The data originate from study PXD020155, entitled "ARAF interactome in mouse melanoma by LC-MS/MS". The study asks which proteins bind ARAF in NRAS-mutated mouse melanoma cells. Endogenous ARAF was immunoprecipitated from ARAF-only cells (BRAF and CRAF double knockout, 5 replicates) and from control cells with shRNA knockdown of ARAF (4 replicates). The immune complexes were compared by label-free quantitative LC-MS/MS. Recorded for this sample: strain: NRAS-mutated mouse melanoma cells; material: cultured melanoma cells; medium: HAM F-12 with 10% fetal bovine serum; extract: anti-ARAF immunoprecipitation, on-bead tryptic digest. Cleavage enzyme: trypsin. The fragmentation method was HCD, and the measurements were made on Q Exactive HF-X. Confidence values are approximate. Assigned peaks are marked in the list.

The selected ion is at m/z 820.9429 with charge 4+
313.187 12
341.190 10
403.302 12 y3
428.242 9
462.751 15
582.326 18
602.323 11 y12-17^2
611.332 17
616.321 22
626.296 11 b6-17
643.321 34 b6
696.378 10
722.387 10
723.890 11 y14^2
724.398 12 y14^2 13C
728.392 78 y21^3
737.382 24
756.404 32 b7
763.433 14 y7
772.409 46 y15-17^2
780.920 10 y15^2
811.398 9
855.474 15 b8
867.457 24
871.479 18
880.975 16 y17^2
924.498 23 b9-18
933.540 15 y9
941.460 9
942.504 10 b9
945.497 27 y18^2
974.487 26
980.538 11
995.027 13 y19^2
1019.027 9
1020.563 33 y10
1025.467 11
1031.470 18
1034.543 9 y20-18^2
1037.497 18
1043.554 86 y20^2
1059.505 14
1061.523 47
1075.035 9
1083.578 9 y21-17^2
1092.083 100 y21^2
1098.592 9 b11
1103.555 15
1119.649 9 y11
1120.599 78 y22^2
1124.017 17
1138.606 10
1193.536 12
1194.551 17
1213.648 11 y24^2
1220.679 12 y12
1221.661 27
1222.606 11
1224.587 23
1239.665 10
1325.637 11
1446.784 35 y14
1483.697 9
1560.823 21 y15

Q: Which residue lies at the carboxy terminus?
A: That is lysine (K).

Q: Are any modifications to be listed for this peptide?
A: Modifications to report: none.

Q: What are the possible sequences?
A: WAQSGLIVSVGPPVESINPETVSGLSTGDKKK (99%)

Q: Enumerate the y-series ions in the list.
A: y3, y7, y9, y10, y11, y12, y14, y15, y17, y18, y19, y20, y21, y22 and y24.

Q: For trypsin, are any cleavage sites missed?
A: The enzyme failed to cut after K30 and K31, giving a count of 2.